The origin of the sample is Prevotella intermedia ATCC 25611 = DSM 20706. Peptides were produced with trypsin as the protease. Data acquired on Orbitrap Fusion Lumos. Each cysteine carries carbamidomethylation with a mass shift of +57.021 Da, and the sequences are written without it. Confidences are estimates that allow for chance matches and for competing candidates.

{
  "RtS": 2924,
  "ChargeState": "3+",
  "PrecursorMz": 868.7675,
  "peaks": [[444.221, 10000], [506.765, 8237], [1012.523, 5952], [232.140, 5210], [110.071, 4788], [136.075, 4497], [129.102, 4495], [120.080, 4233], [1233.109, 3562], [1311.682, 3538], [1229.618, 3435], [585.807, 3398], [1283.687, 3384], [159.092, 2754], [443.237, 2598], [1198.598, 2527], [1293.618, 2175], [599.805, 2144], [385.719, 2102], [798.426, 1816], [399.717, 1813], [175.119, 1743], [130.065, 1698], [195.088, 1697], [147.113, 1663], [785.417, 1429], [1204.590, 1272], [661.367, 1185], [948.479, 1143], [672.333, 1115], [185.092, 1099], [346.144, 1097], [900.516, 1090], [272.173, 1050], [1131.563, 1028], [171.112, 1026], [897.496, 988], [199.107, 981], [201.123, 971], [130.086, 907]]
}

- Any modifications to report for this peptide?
  Yes. To report: oxidation on M13 and deamidation on N19.

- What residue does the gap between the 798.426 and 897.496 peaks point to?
  Peak-to-peak difference 99.070; matches valine (V), residue mass 99.068.

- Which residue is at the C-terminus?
  Arginine (R)

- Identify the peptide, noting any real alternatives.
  {"IDRLYHVDWIPTM[Oxidation]YLIDPN[Deamidated]GR": 0.95}

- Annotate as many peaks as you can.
  175.119 = y1 +R, 232.140 = y2 +G, 444.221 = y4 +PN[Deamidated], 672.333 = y6 +ID, 785.417 = y7 +L, 948.479 = y8 +Y, 1293.618 = y11 +PTM[Oxidation], 661.367 = b5, 798.426 = b6 +H, 399.717 = b6(2+), 897.496 = b7 +V, 1012.523 = b8 +D, 506.765 = b8(2+), 1198.598 = b9 +W, 599.805 = b9(2+), 1311.682 = b10 +I, 1229.618 = y11-CH4SO, 201.123 = a2, 1283.687 = a10, 171.112 = internal PT-CO, 199.107 = internal PT, 346.144 = internal PTM[Oxidation], 110.071 = imm. H, 136.075 = imm. Y, 159.092 = imm. W

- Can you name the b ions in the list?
  b5, b6, b7, b8, b9 and b10.

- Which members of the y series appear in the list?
  y1, y2, y4, y6, y7, y8 and y11.